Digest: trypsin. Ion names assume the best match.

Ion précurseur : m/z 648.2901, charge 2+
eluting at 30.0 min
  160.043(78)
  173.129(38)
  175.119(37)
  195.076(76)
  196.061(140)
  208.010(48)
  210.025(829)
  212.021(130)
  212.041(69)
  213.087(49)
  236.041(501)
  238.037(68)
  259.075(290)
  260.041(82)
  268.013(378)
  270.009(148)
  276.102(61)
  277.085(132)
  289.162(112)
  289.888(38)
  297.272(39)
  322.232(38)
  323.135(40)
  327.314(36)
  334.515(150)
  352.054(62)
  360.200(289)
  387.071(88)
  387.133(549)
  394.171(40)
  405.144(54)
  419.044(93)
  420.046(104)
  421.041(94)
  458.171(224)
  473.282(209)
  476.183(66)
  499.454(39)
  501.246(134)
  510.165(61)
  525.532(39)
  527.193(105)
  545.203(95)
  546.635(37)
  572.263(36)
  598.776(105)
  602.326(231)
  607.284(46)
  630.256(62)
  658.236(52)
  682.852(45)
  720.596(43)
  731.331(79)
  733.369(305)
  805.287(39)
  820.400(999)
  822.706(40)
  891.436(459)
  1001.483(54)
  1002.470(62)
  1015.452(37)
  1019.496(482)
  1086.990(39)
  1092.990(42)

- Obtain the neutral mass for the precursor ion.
  The neutral mass is 1294.566 Da, from (m/z − 1.00728) × 2.

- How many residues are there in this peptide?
  11 residues.

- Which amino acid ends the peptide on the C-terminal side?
  R, that is, arginine.

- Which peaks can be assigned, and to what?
  * 175.119 = y1
* 213.087 = b2-CH4SO
* 259.075 = b2-H2O
* 276.102 = internal-M(ox)Q
* 277.085 = b2
* 289.162 = y2
* 360.200 = y3
* 387.133 = b3-H2O
* 405.144 = b3
* 458.171 = b4-H2O
* 473.282 = y4
* 476.183 = b4
* 501.246 = y9-H2O^2
* 545.203 = b5-H2O
* 602.326 = y5
* 630.256 = b6-CH4SO
* 733.369 = y6
* 805.287 = b7-H2O
* 820.400 = y7
* 891.436 = y8
* 1001.483 = y9-H2O
* 1002.470 = y9-NH3
* 1019.496 = y9

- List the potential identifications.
  EM(ox)QASMEIANR
Probability correct: 99%
Competing matches: n/a

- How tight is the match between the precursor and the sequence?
  The expected m/z is 648.2896, making the error +0.8 ppm.

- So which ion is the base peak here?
  The signal at m/z 820.400 corresponds to y7, namely the last 7 residues (SMEIANR), charge 1+.

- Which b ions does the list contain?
  b2, b3 and b4.